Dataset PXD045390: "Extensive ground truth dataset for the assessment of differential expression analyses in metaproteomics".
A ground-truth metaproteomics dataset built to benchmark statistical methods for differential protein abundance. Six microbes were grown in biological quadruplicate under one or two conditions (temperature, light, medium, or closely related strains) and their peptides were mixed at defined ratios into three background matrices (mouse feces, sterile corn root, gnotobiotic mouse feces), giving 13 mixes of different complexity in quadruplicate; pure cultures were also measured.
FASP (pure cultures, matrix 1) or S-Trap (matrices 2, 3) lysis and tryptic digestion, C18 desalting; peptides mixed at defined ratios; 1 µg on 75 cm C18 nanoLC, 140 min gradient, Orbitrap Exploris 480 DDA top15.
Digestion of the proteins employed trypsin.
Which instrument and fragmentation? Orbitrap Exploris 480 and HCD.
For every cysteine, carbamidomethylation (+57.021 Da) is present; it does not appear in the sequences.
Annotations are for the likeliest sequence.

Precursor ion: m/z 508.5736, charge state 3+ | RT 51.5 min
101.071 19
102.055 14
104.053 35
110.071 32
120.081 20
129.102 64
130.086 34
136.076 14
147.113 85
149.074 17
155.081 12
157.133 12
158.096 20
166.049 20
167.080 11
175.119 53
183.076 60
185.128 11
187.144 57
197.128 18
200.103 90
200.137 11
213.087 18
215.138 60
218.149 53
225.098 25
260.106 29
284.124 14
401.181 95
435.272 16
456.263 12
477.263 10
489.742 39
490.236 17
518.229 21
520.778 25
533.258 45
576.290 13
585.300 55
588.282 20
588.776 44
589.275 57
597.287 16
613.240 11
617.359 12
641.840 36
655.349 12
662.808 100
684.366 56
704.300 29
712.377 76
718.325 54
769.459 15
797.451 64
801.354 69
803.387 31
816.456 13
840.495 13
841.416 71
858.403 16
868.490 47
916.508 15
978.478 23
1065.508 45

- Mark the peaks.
  175.12 y1+
435.27 y3+
655.35 y5+
712.38 y6+
841.42 y7+
978.48 y8+
489.74 y8++
1065.51 y9+
533.26 y9++
597.29 y10++
662.81 y11++
200.10 b2+
588.28 y10-H2O++
588.78 y10-NH3++
718.33 y12-NH3++
183.08 b2-NH3+
101.07 immonium Q
102.06 immonium E
104.05 immonium M
110.07 immonium H
120.08 immonium F
136.08 immonium Y
589.28 y10-NH3++ 13C

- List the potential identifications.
  AQMQSHEGGYFIR, probability 99%
Likely also present: ARLDEVLAK (2+), giving y1+ 147.11, y2+ 218.15, b5+ 585.30, b6+ 684.37, b7+ 797.45, b8+ 868.49